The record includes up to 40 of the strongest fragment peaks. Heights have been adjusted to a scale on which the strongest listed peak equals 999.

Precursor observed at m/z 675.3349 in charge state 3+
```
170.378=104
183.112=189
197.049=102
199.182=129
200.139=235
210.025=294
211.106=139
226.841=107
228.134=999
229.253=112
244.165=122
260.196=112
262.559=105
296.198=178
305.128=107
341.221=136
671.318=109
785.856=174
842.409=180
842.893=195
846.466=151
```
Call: LNIINDDNEHNEETIIK (very likely, 90%)
Bonds covered: 6 of 16
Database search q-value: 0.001
Order not shown by the fragments: L1-N2, N5-D6, D7-H10, N11-I15, I16-K17
Matched peaks:
* 200.139 = a2
* 211.106 = b2-NH3
* 228.134 = b2
* 260.196 = y2
* 341.221 = b3
* 671.318 = y11²⁺
* 785.856 = y13²⁺
* 842.409 = y14²⁺
* 846.466 = y7

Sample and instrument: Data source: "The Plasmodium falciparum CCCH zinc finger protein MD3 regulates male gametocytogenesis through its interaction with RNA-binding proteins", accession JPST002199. Sample conditions: organism: Plasmodium falciparum. enzyme=trypsin. Fragmentation mode: HCD.